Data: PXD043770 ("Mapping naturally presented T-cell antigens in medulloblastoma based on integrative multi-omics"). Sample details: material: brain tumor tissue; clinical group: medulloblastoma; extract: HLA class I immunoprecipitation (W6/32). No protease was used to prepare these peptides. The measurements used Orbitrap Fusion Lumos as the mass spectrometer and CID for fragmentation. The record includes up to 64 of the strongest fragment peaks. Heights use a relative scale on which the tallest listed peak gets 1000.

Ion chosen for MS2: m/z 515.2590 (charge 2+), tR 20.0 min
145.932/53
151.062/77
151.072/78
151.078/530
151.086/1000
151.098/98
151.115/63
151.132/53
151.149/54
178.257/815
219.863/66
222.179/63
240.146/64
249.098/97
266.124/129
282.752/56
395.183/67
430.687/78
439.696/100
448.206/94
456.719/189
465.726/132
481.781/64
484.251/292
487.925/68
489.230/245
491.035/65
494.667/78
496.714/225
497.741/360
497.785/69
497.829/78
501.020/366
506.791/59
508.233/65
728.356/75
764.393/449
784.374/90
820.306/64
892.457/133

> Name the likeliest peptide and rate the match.
1. HQFKNEQV - 99%

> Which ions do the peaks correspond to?
  249.10 b2-17
  266.12 b2
  395.18 b3-18
  448.21 b7-17(2+)
  456.72 b7(2+)
  489.23 y4
  764.39 y6
  784.37 b6
  892.46 y7

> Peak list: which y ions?
y4, y6 and y7.